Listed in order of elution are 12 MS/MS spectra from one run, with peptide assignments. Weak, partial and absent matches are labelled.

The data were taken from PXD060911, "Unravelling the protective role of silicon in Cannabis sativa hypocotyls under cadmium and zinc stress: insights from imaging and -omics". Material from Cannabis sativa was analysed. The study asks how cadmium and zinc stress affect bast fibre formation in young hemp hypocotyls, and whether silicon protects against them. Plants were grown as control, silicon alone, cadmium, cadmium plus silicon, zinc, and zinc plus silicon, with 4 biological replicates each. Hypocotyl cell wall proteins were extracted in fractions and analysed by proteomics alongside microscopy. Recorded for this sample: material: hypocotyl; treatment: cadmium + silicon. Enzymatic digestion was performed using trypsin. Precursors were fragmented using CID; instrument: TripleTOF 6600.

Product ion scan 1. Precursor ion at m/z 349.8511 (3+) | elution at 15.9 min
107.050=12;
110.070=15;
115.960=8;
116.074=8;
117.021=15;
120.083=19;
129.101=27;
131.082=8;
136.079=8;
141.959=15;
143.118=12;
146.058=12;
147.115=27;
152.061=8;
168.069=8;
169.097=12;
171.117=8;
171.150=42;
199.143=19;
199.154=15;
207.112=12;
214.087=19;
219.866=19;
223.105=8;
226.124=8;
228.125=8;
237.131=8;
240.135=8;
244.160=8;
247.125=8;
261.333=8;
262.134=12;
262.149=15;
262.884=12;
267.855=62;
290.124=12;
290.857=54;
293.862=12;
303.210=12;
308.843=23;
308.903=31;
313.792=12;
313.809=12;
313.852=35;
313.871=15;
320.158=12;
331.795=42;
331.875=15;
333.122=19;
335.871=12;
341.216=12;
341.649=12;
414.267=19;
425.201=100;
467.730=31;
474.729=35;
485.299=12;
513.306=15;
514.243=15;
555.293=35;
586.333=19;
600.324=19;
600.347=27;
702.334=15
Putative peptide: VVFM(+15.99)HGVDK
P(correct): 50%
Alternatives: none found
Observed mass: 1046.531 Da
Annotated peaks: y7^2 (425.201) | a2 (171.150) | y8^2 (474.729) | y5 (555.293) | y1 (147.115) | imm. F (120.083) | b2 (199.143) | imm. H (110.070) | y6 (702.334)

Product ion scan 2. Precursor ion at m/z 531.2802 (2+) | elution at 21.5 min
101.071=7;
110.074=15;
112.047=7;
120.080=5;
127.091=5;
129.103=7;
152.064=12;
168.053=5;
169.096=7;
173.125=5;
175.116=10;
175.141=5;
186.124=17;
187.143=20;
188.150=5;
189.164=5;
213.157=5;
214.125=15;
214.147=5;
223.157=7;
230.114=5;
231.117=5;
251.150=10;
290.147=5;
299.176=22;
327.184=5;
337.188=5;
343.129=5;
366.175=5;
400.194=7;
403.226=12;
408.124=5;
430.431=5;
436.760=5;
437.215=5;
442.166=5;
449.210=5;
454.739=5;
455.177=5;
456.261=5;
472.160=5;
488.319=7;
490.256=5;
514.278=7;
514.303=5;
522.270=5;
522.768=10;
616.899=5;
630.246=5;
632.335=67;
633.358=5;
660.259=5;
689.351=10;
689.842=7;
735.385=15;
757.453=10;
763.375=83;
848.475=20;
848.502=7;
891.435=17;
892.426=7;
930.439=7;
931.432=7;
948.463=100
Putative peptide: IGQMTQIDR
P(correct): 95%
Alternatives: none found
Observed mass: 1060.546 Da
Annotated peaks: y8 (948.463) | y6 (763.375) | y5 (632.335) | b3 (299.176) | y7 (891.435) | y3 (403.226) | y1 (175.116) | p-NH3^2 (522.768) | imm. Q (101.071) | y8-H2O (930.439) | y8-NH3 (931.432) | internal TQ (230.114) | y2 (290.147) | y7-H2O^2 (437.215) | p-H2O^2 (522.270)

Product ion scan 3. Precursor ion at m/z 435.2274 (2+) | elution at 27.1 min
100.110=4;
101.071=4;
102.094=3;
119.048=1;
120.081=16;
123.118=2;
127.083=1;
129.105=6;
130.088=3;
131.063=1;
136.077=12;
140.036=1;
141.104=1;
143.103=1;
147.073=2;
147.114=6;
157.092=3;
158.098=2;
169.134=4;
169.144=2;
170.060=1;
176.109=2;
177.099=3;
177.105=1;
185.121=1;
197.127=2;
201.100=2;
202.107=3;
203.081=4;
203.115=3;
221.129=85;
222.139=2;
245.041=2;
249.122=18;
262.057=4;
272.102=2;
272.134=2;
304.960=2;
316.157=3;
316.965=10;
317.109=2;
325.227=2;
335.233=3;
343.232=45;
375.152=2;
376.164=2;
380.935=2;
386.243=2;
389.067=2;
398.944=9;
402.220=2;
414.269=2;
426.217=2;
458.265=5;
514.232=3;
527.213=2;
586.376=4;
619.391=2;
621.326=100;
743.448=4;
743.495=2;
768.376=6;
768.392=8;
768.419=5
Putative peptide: TFYDPVK
P(correct): 80%
Alternatives: none found
Observed mass: 868.440 Da
Annotated peaks: y5 (621.326) | a2 (221.129) | y3 (343.232) | b2 (249.122) | imm. F (120.081) | imm. Y (136.077) | y6 (768.392) | y1 (147.114) | y4 (458.265) | internal PV-CO (169.134) | y1-NH3 (130.088) | internal PV (197.127) | b4 (527.213) | p-H2O^2 (426.217)

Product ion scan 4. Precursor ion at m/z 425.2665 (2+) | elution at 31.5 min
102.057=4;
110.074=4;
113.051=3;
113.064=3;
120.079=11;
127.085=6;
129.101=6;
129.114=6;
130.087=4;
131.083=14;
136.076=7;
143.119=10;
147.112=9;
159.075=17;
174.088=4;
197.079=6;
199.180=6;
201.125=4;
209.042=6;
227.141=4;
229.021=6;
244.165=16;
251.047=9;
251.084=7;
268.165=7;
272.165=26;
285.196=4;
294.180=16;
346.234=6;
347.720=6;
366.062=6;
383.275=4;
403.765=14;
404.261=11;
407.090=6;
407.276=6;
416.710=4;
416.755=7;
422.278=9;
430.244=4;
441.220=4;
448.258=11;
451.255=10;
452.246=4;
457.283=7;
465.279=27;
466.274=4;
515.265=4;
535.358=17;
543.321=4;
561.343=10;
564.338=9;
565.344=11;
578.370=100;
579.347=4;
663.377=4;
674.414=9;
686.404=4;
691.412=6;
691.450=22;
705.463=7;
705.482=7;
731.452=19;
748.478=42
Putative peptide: ASLGVKFK
P(correct): 35%
Alternatives: none found
Observed mass: 848.518 Da
Annotated peaks: y5 (578.370) | b3 (272.165) | y6 (691.450) | b2 (159.075) | a3 (244.165) | y2 (294.180) | a2 (131.083) | imm. F (120.079) | y5-NH3 (561.343) | y1 (147.112) | y3 (422.278) | y6-NH3 (674.414) | p-NH3^2 (416.755) | y1-H2O (129.101) | y6^2 (346.234) | y1-NH3 (130.087) | internal SL (201.125)

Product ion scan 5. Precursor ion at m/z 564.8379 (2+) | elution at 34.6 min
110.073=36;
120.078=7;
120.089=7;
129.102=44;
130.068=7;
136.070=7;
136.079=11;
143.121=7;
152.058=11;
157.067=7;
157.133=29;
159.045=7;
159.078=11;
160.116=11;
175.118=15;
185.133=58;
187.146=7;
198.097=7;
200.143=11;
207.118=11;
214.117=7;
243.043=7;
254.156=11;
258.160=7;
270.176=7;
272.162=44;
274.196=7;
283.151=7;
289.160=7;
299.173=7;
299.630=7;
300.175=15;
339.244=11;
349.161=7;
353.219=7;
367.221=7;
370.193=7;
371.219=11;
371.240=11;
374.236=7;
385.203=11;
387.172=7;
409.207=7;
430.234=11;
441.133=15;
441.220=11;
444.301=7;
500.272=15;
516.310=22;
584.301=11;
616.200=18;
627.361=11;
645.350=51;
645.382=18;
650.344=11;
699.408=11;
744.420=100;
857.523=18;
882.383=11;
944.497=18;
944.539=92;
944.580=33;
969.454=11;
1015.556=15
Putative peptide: IASLVEAANLK
P(correct): 90%
Alternatives: none found
Observed mass: 1127.661 Da
Annotated peaks: y7 (744.420) | y9 (944.539) | y6 (645.350) | y1-H2O (129.102) | b3 (272.162) | a2 (157.133) | y5 (516.310) | y10 (1015.556) | y3 (374.236)

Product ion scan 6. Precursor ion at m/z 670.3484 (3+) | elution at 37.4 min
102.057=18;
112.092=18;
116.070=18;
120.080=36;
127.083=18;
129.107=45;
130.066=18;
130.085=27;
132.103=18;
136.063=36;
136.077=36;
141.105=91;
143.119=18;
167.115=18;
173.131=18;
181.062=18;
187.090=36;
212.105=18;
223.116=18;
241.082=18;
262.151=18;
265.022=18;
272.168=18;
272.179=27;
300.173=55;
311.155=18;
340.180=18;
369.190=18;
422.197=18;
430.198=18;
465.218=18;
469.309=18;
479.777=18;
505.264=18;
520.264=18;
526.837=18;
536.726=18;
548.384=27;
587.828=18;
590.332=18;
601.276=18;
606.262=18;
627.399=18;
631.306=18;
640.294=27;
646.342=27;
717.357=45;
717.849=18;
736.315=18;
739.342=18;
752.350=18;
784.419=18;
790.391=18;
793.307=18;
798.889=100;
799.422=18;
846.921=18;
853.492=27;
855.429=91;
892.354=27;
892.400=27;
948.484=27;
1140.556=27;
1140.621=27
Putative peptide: IWIYSGDTDGRVPVTSSR
P(correct): 90%
Alternatives: none found
Observed mass: 2008.023 Da
Annotated peaks: y15^2 (798.889) | y16^2 (855.429) | b2 (300.173) | y14^2 (717.357) | imm. Y (136.077) | a2 (272.179) | y2 (262.151) | y9^2 (479.777) | y16-NH3^2 (846.921)

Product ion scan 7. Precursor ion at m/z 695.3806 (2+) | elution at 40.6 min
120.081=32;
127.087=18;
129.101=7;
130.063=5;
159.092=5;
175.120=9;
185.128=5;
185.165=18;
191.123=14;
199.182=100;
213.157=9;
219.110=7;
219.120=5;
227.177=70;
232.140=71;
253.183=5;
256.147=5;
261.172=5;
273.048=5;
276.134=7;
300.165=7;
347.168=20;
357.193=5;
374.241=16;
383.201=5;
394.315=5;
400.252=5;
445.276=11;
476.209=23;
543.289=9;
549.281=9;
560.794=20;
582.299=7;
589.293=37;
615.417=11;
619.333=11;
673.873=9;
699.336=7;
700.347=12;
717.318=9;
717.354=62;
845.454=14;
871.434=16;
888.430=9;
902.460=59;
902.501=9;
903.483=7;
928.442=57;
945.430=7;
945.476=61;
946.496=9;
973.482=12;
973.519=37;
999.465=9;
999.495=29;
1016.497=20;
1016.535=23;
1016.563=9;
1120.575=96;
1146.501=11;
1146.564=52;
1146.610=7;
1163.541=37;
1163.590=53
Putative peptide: no peptide assigned
Observed mass: 1388.747 Da

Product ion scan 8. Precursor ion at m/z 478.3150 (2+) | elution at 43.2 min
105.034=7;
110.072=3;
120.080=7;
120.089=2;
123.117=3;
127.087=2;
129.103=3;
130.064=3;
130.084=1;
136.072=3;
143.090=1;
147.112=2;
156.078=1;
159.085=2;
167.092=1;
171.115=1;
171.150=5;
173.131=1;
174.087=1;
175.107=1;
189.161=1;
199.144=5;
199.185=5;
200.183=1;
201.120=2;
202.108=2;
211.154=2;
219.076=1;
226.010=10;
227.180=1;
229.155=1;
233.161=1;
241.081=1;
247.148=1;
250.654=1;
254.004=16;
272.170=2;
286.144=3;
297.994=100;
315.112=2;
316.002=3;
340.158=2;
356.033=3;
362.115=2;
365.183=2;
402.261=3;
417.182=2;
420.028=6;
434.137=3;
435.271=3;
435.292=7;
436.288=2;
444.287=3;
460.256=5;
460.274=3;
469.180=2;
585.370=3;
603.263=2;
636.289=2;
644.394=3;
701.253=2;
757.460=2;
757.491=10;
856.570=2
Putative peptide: VVLSLPSLK
P(correct): 40%
Alternatives: none found
Observed mass: 954.615 Da
Annotated peaks: y7 (757.491) | a2 (171.150) | b2 (199.144) | y1-H2O (129.103) | y4 (444.287) | y6 (644.394) | y1 (147.112) | y1-NH3 (130.084)

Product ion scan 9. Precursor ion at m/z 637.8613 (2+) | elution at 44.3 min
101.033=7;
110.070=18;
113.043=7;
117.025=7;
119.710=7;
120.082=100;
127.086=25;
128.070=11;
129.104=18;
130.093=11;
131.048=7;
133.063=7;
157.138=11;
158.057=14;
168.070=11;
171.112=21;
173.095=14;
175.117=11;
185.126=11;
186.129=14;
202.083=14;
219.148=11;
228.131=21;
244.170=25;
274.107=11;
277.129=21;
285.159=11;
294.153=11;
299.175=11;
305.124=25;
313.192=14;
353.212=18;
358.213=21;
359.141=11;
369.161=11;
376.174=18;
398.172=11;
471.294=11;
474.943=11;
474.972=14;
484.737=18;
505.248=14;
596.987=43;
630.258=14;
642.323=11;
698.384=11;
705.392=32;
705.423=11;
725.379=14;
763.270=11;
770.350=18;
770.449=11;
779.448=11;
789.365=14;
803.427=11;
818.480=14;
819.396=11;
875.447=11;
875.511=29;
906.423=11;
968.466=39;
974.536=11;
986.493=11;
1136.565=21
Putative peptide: ATLNGISFLNPK
P(correct): 90%
Alternatives: none found
Observed mass: 1273.708 Da
Annotated peaks: imm. F (120.082) | y6 (705.392) | y8 (875.511) | y2 (244.170) | y3 (358.213) | y1-H2O (129.104) | b2 (173.095) | y7 (818.480) | internal LNG (285.159) | y4 (471.294)

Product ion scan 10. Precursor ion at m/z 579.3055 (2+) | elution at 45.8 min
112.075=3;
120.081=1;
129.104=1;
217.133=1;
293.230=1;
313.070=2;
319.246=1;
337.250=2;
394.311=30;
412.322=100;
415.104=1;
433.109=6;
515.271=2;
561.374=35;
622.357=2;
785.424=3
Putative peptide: AGPFYFISGAK
P(correct): 90%
Alternatives: none found
Observed mass: 1156.596 Da
Annotated peaks: y7 (785.424) | y6 (622.357) | y9^2 (515.271) | imm. F (120.081) | y1-H2O (129.104)

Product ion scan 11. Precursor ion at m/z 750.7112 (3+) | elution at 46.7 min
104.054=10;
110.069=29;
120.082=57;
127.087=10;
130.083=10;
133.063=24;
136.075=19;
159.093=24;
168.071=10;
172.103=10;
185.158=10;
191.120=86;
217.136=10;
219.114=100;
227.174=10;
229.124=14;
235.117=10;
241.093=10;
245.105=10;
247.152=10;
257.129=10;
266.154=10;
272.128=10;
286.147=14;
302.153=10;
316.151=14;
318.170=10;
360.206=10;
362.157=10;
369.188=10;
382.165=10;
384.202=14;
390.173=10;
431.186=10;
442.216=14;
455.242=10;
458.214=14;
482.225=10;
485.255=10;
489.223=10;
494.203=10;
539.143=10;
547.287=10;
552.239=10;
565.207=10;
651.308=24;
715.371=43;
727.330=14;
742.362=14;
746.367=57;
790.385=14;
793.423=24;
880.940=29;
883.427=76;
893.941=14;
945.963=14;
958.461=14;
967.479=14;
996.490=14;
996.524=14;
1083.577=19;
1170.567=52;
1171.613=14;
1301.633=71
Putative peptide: no peptide assigned
Observed mass: 2249.112 Da

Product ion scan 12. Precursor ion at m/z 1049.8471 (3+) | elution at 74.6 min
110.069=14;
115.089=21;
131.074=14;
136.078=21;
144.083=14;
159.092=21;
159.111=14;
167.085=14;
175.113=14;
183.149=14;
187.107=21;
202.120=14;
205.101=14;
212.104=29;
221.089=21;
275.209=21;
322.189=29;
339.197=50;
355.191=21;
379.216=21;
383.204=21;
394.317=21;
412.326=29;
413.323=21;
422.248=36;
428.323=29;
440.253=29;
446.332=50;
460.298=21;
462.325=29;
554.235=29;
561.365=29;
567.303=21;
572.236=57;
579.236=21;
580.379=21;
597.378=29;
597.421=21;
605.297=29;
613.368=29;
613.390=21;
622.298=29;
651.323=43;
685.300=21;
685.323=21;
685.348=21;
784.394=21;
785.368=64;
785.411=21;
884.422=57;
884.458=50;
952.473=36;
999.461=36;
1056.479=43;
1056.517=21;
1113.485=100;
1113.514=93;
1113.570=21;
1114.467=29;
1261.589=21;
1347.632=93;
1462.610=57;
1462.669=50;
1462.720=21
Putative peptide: VSVPSQSGDLPLQTLYDSFGGDVYGWGFR
P(correct): 90%
Alternatives: none found
Observed mass: 3146.519 Da
Annotated peaks: y10 (1113.514) | y12 (1347.632) | y6 (785.368) | y13 (1462.610) | y7 (884.458) | y9 (1056.479) | b10-H2O (952.473) | y8 (999.461) | y2 (322.189) | y5 (622.298) | imm. Y (136.078) | imm. W (159.092) | b2 (187.107) | y3 (379.216) | b7 (685.348) | a2 (159.111)